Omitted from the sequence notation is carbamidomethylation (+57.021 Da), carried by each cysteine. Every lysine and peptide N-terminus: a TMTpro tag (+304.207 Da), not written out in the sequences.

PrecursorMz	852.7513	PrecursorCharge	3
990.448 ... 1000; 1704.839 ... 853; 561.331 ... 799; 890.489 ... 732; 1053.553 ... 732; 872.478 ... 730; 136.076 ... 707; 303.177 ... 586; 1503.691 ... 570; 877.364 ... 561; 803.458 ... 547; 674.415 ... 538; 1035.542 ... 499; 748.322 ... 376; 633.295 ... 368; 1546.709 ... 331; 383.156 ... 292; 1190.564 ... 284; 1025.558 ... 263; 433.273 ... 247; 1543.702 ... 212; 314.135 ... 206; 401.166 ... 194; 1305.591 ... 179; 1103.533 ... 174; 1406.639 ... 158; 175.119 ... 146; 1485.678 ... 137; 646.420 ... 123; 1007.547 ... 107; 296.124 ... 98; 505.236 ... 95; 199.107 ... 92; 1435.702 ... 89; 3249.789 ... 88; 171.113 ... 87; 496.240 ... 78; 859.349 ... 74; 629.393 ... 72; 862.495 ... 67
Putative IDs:
- QQIESYPTDSILEDQSDQR (near certain)
Modified residues: only the fixed ones; Elemental formula: C101[13C]7H171N27[15N]2O42; Mass error: +0.3 ppm; Share of listed intensity explained: 85%; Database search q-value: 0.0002; Protein match: SWI/SNF-related matrix-associated actin-dependent regulator of chromatin subfamily B member 1 (Smarcb1, A0ABK0KYM1); Protein positions: 266-284; Organism: Rattus norvegicus; Order taken from the database: S16-D17
Ion assignments:
990.448  y8+
561.331  b2+
890.489  b5+
1053.553  b6+
872.478  b5-H2O+
136.076  immonium Y
303.177  y2+
1503.691  y13+
877.364  y7+
803.458  b4+
674.415  b3+
1035.542  b6-H2O+
748.322  y6+
633.295  y5+
1190.564  y10+
1025.558  a6+
433.273  b1+
314.135  internal PTD
401.166  internal PTDS
1305.591  y11+
1103.533  y9+
1406.639  y12+
175.119  y1+
1485.678  y13-H2O+
646.420  a3+
296.124  internal PTD-H2O
505.236  y4+
199.107  internal PT
1435.702  b10-H2O+
171.113  internal PT-CO
859.349  y7-H2O+
862.495  a5+

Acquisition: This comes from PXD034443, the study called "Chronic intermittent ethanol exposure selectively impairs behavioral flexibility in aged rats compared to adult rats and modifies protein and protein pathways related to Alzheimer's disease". Taxon: Rattus norvegicus. Experimental condition: material: hippocampus; time: aged (70 weeks old at start); tmt mix: ethanol gavage and water gavage rats; fraction: 8. enzyme=trypsin. The measurements were made on Q Exactive HF.